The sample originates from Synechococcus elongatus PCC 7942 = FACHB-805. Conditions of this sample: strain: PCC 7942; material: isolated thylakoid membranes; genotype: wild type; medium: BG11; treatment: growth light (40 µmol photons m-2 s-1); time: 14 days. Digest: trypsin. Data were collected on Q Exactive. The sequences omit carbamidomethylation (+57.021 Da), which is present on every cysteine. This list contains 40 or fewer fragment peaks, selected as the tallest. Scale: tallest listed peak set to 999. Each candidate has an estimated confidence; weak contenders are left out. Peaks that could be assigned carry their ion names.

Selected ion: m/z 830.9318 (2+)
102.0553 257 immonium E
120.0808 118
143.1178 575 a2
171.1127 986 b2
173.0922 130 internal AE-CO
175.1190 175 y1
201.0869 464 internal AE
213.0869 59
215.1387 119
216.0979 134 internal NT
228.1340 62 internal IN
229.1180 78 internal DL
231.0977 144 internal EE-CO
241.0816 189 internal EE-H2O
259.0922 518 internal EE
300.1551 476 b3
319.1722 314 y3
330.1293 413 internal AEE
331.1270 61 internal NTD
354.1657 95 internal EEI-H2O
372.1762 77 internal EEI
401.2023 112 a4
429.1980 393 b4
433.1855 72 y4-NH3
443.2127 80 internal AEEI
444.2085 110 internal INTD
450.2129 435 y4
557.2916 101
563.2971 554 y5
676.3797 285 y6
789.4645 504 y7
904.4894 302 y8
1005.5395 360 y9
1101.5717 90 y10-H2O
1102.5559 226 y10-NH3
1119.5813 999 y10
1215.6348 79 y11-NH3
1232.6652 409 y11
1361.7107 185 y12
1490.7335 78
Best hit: VAEEINTDLIIMGSR
Estimated probability: 99%
PTMs: none; Chemical formula: C70H121N19O25S; Precursor mass error: -0.7 ppm; Backbone bonds with an ion: 12 of 14; Precursor neutral mass: 1659.849 Da